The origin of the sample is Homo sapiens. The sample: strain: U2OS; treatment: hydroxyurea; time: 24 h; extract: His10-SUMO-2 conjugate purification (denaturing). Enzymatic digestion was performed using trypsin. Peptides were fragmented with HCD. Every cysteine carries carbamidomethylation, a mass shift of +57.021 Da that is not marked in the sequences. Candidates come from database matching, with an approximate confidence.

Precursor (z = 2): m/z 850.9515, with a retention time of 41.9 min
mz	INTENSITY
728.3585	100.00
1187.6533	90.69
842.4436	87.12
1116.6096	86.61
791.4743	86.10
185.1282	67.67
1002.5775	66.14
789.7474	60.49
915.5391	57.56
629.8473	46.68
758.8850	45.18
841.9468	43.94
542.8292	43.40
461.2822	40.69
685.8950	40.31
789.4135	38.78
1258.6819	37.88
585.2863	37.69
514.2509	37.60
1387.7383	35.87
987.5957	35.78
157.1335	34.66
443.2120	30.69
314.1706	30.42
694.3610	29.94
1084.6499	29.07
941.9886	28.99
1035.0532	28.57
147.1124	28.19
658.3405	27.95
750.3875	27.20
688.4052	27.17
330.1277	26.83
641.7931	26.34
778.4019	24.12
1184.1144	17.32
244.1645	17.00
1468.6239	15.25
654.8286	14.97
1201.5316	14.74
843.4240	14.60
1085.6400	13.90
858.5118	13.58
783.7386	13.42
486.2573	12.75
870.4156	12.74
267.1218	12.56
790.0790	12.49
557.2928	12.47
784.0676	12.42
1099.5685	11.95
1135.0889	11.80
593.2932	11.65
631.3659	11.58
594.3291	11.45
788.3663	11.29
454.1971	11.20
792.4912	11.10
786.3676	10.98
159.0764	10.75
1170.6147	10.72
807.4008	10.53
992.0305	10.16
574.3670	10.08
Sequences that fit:
1) ALEEAANSGGLNLSARK - 99%
Mods: none; Explained intensity: 56%; Backbone bonds with an ion: 12 of 16; Species: Homo sapiens; Precursor neutral mass: 1699.888 Da; Residues whose order the peaks leave open: A1-L2, G10-L11, S14-R16
Assignments: 147.1124 (y1) | 461.2822 (y4) | 574.3670 (y5) | 688.4052 (y6) | 858.5118 (y8) | 915.5391 (y9) | 1002.5775 (y10) | 1116.6096 (y11) | 1187.6533 (y12) | 594.3291 (y12^2) | 1258.6819 (y13) | 629.8473 (y13^2) | 1387.7383 (y14) | 694.3610 (y14^2) | 758.8850 (y15^2) | 185.1282 (b2) | 314.1706 (b3) | 443.2120 (b4) | 514.2509 (b5) | 585.2863 (b6) | 786.3676 (b8) | 1099.5685 (y11-17) | 1170.6147 (y12-17) | 157.1335 (a2) | 486.2573 (a5) | 557.2928 (a6) | 841.9468 (precursor-18^2) | 842.4436 (precursor-17^2) | 159.0764 (internal SA) | 330.1277 (internal EEA)